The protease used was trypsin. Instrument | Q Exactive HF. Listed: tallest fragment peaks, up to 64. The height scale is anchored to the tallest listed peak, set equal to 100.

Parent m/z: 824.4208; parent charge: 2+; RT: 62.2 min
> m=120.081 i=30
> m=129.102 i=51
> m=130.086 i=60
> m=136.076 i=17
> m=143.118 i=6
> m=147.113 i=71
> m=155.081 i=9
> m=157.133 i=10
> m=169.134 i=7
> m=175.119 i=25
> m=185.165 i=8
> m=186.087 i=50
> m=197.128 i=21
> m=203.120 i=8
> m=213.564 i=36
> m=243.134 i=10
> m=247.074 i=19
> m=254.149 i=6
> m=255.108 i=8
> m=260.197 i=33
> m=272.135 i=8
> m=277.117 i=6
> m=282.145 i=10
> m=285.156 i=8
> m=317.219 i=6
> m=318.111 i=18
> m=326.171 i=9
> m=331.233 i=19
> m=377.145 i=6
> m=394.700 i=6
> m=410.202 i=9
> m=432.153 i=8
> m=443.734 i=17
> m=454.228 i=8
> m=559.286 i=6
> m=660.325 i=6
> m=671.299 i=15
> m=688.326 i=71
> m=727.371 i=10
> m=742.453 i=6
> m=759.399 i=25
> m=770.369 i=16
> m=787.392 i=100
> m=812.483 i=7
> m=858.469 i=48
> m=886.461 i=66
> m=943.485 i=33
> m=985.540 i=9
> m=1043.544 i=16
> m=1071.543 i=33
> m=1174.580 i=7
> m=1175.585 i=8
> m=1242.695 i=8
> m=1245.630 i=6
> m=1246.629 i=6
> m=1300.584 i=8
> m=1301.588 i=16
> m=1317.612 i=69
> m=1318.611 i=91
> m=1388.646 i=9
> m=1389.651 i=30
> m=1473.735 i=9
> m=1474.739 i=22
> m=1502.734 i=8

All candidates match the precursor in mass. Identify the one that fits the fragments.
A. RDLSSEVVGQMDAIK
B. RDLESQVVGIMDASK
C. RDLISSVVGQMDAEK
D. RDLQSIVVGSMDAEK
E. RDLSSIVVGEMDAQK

RDLSSEVVGQMDAIK, labeled A. How many b and y ions match? 13 for A, 2 for B, 2 for C, 2 for D and 3 for E.

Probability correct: 0.99
Peaks accounted for:
129.102  y1-H2O
130.086  y1-NH3
147.113  y1
186.087  int GQ
247.074  int MD
255.108  b2-NH3
260.197  y2
272.135  b2
285.156  int VGQ
318.111  int MDA
331.233  y3
432.153  int GQMD
443.734  b8++
559.286  b5
671.299  b6-NH3
688.326  b6
759.399  a7
770.369  b7-NH3
787.392  b7
858.469  a8
886.461  b8
943.485  b9
1043.544  a10
1071.543  b10
1300.584  b12-NH3
1317.612  b12
1318.611  b12 isotope
1388.646  b13
1473.735  y14-H2O